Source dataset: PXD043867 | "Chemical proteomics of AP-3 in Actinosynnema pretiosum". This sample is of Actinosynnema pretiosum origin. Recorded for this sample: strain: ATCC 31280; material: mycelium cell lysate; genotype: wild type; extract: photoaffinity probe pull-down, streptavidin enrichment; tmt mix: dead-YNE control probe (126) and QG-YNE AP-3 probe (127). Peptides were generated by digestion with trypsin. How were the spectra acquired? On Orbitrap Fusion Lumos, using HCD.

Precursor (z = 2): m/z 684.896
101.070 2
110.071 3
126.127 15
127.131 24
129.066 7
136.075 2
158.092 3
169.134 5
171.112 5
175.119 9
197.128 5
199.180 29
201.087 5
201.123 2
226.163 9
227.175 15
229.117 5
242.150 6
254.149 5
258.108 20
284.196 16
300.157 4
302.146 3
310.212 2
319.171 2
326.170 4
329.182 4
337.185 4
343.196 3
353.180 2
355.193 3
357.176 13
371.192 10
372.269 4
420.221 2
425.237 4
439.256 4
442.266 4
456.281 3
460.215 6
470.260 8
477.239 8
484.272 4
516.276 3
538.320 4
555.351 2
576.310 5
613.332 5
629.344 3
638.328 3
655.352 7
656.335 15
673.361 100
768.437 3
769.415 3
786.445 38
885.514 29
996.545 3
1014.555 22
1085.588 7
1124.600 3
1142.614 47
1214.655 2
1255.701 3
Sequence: LLGAEVIPVGTGSR - 0.99
Elemental formula: C60H105N17O19 | Calculated monoisotopic mass: 1367.7773 Da | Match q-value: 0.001 | Protein match: Tryptophan synthase beta chain (trpB, A0AA45R323) | Position in protein: 162-175 | Taxon: Actinosynnema pretiosum | Order taken from the database: G12-S13
Annotated peaks: 175.119 -> y1, 319.171 -> y3, 420.221 -> y4, 477.239 -> y5, 576.310 -> y6, 673.361 -> y7, 337.185 -> y7^2, 786.445 -> y8, 885.514 -> y9, 1014.555 -> y10, 1085.588 -> y11, 1142.614 -> y12, 1255.701 -> y13, 227.175 -> b2, 284.196 -> b3, 484.272 -> b5, 158.092 -> y1-17, 302.146 -> y3-17, 460.215 -> y5-17, 655.352 -> y7-18, 656.335 -> y7-17, 768.437 -> y8-18, 769.415 -> y8-17, 996.545 -> y10-18, 1124.600 -> y12-18, 199.180 -> a2, 456.281 -> a5, 101.070 -> int GA-28, 129.066 -> int GA, 169.134 -> int PV-28, 171.112 -> int LG, 197.128 -> int PV, 201.087 -> int AE, 201.123 -> int EV-28, 229.117 -> int EV, 242.150 -> int LGA, 254.149 -> int PVG, 258.108 -> int GAE, 300.157 -> int AEV, 310.212 -> int VIP, 357.176 -> int GAEV, 371.192 -> int LGAE, 439.256 -> int EVIP